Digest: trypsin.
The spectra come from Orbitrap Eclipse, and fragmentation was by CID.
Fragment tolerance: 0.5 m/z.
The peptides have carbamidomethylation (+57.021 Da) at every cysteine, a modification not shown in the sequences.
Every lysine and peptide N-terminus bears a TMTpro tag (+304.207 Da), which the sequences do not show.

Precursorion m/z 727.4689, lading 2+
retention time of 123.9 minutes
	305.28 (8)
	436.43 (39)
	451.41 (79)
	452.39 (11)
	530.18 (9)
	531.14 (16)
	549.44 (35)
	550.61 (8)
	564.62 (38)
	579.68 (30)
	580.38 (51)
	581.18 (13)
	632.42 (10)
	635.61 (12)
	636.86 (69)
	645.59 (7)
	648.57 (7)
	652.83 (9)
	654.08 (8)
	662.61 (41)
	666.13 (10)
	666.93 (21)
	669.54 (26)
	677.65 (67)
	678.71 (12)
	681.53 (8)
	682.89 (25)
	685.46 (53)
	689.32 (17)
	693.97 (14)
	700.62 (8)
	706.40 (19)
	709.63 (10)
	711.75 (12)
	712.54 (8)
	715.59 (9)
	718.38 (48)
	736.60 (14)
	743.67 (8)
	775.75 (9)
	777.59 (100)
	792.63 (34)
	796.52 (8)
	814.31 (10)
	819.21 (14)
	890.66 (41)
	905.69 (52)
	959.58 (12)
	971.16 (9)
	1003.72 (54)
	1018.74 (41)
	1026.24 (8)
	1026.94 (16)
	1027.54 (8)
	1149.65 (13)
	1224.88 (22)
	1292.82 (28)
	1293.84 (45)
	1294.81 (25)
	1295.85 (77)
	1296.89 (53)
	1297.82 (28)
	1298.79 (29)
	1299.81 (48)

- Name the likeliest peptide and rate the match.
  MILDLLK
Certainty: 0.85
Other contenders: MLLDILK, 0.10
I/L variants: identical fragment masses.

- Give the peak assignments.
  451.41 = y1 | 564.62 = y2 | 677.65 = y3 | 792.63 = y4 | 905.69 = y5 | 1018.74 = y6 | 436.43 = b1 | 549.44 = b2 | 662.61 = b3 | 777.59 = b4 | 890.66 = b5 | 1003.72 = b6 | 645.59 = b3-NH3 | 718.38 = prec-H2O++ | 452.39 = y1 isotope | 550.61 = b2 isotope | 678.71 = y3 isotope

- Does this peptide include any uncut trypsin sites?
  No missed sites.

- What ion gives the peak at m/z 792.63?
  m/z 792.63: y4, the last 4 residues (DLLK), charge 1+.

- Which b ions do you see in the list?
  b1, b2, b3, b4, b5 and b6.